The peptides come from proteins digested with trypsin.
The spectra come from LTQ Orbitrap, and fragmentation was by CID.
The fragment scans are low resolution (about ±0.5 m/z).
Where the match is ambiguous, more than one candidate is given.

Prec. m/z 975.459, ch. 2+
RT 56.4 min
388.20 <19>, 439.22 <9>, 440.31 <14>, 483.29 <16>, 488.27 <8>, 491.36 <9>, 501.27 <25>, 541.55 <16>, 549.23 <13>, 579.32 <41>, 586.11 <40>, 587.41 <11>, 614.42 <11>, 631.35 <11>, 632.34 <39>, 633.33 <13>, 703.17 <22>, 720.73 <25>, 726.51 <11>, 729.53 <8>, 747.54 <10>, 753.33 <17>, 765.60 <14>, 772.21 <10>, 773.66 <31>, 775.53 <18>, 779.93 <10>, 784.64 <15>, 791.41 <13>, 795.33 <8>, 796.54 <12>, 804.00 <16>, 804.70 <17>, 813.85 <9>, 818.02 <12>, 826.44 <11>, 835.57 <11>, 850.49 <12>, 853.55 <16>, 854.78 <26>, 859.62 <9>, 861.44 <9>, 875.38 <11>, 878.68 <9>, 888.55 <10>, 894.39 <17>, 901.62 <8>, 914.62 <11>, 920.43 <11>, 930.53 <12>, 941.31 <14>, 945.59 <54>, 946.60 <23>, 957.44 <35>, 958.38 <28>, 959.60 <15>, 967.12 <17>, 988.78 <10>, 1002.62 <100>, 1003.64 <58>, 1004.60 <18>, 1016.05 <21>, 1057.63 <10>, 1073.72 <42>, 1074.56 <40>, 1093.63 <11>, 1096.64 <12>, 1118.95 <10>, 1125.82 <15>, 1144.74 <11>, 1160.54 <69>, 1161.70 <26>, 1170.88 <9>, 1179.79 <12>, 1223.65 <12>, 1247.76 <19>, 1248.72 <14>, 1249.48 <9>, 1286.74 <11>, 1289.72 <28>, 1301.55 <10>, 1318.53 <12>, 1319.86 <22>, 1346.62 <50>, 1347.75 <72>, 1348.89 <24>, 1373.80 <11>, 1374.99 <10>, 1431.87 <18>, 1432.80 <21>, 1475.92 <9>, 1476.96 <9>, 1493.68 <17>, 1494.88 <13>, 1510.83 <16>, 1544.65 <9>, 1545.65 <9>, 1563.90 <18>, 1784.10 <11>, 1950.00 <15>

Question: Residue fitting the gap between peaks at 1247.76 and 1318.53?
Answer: Observed 70.77, residue mass 71.04, matched to alanine (A).

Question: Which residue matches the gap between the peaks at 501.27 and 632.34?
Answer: The match is methionine (M): gap 131.07, residue mass 131.04.

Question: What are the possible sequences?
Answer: EITLFGESAGGNAAMLHTM
How sure: 99%

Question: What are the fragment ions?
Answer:
m/z 388.20: y3 +HTM
m/z 501.27: y4 +L
m/z 632.34: y5 +M
m/z 888.55: y8 +NAA
m/z 945.59: y9 +G
m/z 1002.62: y10 +G
m/z 1073.72: y11 +A
m/z 1160.54: y12 +S
m/z 1289.72: y13 +E
m/z 1346.62: y14 +G
m/z 1493.68: y15 +F
m/z 747.54: y15²⁺
m/z 804.00: y16²⁺ +L
m/z 1247.76: b13
m/z 1318.53: b14 +A
m/z 483.29: y4-H2O
m/z 614.42: y5-H2O
m/z 439.22: b4-H2O
m/z 930.53: b9-H2O
m/z 1301.55: b14-NH3
m/z 946.60: y9+i
m/z 1003.64: y10+i
m/z 1161.70: y12+i
m/z 1248.72: b13+i
m/z 1494.88: y15+i

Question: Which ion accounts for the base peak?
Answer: That's y10 at m/z 1002.62, in other words the last 10 residues (GGNAAMLHTM), charge 1+.

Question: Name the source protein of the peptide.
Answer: Carboxylic ester hydrolase (ACA1_183640, L8H9L6), residues 200 to 218.